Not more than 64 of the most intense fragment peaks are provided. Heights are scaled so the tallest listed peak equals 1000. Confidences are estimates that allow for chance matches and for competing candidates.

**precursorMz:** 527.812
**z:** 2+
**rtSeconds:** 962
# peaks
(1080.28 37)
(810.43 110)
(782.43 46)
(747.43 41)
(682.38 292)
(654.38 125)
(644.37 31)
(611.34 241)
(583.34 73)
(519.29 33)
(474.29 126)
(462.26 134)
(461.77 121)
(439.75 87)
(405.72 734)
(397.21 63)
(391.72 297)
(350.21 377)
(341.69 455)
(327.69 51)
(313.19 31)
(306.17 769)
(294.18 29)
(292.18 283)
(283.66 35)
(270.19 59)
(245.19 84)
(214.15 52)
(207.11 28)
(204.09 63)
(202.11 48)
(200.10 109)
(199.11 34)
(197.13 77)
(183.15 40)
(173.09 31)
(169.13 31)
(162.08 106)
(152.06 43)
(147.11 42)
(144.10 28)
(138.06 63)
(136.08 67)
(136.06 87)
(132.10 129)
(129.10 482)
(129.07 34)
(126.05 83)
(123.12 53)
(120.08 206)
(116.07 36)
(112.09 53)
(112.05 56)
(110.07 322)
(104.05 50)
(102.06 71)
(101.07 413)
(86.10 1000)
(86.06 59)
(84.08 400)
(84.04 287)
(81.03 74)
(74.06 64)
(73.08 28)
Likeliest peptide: RLFGHAQLI
Est. probability: 99%
Next best: nothing close
Chemical formula: C49H79N15O11
Cleavages seen: 6 of 8
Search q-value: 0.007
Protein: Transmembrane protein 9B (TMEM9B, Q9NQ34)
Position in protein: 132-140
Measured neutral mass: 1053.609 Da
Fragment annotation: 84.04 = immonium Q-NH3; 86.10 = immonium L/I; 101.07 = immonium Q; 110.07 = immonium H; 112.09 = immonium R-NH3; 120.08 = immonium F; 132.10 = y1; 200.10 = AQ internal; 245.19 = y2; 270.19 = b2; 306.17 = b5^2; 313.19 = AQL internal; 341.69 = b6^2; 397.21 = b7-NH3^2; 405.72 = b7^2; 462.26 = b8^2; 474.29 = b4; 611.34 = b5; 654.38 = a6; 682.38 = b6

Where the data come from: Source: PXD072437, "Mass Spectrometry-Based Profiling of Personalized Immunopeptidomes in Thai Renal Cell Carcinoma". Biological source: Homo sapiens. Experimental condition: material: kidney tumour tissue; clinical group: renal cell carcinoma; extract: HLA class I immunopeptides (W6/32 immunoprecipitation); fraction: 5. These peptides were analyzed without prior protease digestion. Measurements were performed with Q Exactive HF as the instrument.